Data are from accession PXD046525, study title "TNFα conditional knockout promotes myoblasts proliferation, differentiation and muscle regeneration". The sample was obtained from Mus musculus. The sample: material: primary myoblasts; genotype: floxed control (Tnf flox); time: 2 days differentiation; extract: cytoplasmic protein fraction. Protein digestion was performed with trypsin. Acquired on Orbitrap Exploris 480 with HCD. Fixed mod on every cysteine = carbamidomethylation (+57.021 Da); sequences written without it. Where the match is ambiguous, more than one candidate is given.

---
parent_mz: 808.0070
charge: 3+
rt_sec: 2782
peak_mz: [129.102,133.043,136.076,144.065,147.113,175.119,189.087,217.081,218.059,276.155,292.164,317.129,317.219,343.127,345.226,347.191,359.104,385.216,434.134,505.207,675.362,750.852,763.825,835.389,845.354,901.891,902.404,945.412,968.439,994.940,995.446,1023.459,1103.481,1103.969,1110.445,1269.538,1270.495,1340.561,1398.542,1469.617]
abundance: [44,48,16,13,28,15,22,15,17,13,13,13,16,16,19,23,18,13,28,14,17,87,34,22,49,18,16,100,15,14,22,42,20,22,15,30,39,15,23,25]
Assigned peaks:
y1 +R	175.12
y3 +GL	345.23
y6 +CGL	675.36
y7 +C	835.39
y9 +CD	1110.45
y10 +C	1270.50
y11 +Q	1398.54
y12 2+ +K	763.83
y13 2+ +Y	845.35
y14 2+ +L	901.89
y15 2+ +S	945.41
y16 2+ +V	994.94
y17 2+ +G	1023.46
y18 2+ +C	1103.48
b2 +DT	217.08
b4 +CG	434.13
b3-H2O	359.10
a2	189.09
internal CG	218.06
internal YK	292.16
internal CGV	317.13
immonium C(cam)	133.04
immonium Y	136.08
y16 2+ M+1	995.45
Peptide call: DTCGVSLYKQCCDCCGLGLR (secure, 99%)
Modifications: only the fixed ones
Chemical formula: C95H156N30O34S5
Monoisotopic mass: 2421.0004 Da
Explained intensity: 62%
Cleavages seen: 14 of 19
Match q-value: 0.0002
From protein: Fibulin-2 (Fbln2, P37889)
Position in protein: 498-517
Species: Mus musculus
Precursor neutral mass: 2420.999 Da
Residues whose order the peaks leave open: D1-T2, C12-D13, C15-L17, G18-L19